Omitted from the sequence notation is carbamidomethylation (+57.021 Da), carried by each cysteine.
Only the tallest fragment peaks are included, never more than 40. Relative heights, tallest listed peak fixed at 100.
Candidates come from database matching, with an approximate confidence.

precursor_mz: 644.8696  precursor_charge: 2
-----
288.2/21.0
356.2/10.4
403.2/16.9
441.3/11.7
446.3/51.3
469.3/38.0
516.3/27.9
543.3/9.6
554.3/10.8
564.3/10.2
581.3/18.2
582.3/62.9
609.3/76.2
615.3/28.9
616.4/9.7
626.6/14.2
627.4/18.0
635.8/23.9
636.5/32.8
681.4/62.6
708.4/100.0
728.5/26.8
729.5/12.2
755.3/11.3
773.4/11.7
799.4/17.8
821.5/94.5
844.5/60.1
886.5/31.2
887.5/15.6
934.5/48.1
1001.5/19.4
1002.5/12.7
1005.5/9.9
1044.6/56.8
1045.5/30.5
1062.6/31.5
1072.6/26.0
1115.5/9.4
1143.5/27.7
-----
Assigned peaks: y2 +LR 288.2; y4 +LD 516.3; y5 +V 615.3; y6 +L 728.5; y7 +A 799.4; y8 +S 886.5; y10 +GT 1044.6; b8 773.4; b10 +LD 1001.5; b6-H2O 543.3; b8-H2O 755.3; y3 or b4 403.2; p-H2O²⁺ 635.8; y5 M+1 616.4; y6 M+1 729.5; y8 M+1 887.5; b10 M+1 1002.5; y10 M+1 1045.5
Candidate: LMGTSALVLDLR (confidence 0.99)
Mods: none | Error: +2.0 ppm | Matched intensity: 32% | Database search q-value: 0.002 | From protein: Retinol-binding protein 3 (RBP3, P10745)

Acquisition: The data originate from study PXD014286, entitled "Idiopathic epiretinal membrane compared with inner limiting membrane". organism=Homo sapiens. Conditions of this sample: material: epiretinal membrane; clinical group: idiopathic epiretinal membrane. The digesting enzyme was trypsin. The instrument in this experiment was Orbitrap Fusion; ions were fragmented by CID. Fragments were measured at unit resolution, so match them within 0.5 m/z.